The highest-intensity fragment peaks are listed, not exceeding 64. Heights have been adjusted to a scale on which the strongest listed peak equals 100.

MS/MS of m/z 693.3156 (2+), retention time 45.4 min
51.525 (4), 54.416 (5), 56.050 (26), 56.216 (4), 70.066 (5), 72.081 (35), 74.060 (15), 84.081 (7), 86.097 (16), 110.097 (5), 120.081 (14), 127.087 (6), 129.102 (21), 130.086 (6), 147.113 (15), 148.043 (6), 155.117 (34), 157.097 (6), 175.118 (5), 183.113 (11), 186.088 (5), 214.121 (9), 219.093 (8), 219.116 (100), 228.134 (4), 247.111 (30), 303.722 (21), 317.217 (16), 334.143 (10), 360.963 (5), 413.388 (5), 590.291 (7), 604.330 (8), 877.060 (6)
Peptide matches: {"M(ox)VSGFEDTADGIK": 0.75}
Measured neutral mass: 1384.617 Da
Peak annotations: imm(V) at 72.081, imm(T) at 74.060, imm(K-NH3) at 84.081, imm(L/I) at 86.097, imm(F) at 120.081, y1-H2O at 129.102, y1-NH3 at 130.086, y1 at 147.113, b2-CH4SO at 183.113, a2 at 219.116, b2 at 247.111, y3 at 317.217, b3 at 334.143, y6 at 604.330

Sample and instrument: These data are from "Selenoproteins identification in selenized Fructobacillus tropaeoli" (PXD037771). The sample originates from Fructobacillus tropaeoli. Conditions of this sample: strain: CRL 2034; material: cell-free extract; medium: MRSf; time: 24 h growth; extract: size-exclusion chromatography selenium peak fraction, trypsin digest. Digestion was done with trypsin. Instrument: Q Exactive HF (fragmentation by HCD).